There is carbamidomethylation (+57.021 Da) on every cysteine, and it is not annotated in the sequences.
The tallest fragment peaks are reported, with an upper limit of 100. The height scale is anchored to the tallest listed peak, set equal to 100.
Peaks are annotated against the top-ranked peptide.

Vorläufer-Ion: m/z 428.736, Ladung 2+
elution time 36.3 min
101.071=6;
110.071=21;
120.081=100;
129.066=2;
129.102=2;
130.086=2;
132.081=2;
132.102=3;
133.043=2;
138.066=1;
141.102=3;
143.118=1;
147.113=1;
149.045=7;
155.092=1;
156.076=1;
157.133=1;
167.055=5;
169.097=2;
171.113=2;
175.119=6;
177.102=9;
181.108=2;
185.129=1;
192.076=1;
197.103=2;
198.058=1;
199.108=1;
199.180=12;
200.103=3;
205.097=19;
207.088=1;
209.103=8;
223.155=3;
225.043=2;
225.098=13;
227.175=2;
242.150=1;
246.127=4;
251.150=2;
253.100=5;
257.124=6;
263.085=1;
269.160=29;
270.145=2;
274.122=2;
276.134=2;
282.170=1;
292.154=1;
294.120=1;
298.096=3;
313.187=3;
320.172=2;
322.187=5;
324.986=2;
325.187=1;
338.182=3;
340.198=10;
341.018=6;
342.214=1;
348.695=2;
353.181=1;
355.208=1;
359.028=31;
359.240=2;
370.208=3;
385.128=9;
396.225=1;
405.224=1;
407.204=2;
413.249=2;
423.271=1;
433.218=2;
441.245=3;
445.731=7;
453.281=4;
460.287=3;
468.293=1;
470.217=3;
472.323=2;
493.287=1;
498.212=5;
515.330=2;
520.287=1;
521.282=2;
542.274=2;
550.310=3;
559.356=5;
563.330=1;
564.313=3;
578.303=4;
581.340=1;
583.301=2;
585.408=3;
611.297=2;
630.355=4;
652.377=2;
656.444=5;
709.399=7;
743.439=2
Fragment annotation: y_1 +I = 132.102 | y_2 +H = 269.160 | y_3 +A = 340.198 | y_4 +L = 453.281 | y_5 +Q = 581.340 | y_6 +A = 652.377 | y_7 +G = 709.399 | b_2 +FG = 205.097 | b_3 +A = 276.134 | y_2-H2O = 251.150 | y_3-H2O = 322.187 | y_5-NH3 = 564.313 | a_2 = 177.102 | internal GA = 129.066 | internal LA-CO = 157.133 | internal AH-CO = 181.108 | internal LA = 185.129 | internal AQ = 200.103 | internal AH = 209.103 | internal QL = 242.150 | internal GAQ = 257.124 | internal AQL = 313.187 | internal GAQL = 370.208 | Q immonium = 101.071 | H immonium = 110.071 | F immonium = 120.081
Proposed sequence: FGAQLAHI [0.99]
PTMs: none
Calculated mass: 855.4603 Da
Intensity explained: 52%
Backbone bonds with an ion: 7 of 7
From protein: Keratin, type I cytoskeletal 19 (KRT19, P08727)
Residues: 331-338
Organism: Homo sapiens
Measured neutral mass: 855.457 Da
Stretches of unproven order: none

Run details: Sample from Homo sapiens. The sample: clinical group: histologically normal; time: adult; material: lung; extract: SDS-PAGE gel protein fractionation; method: gel fractionation, LTQ Orbitrap Velos; fraction: 17. Fragmented using HCD.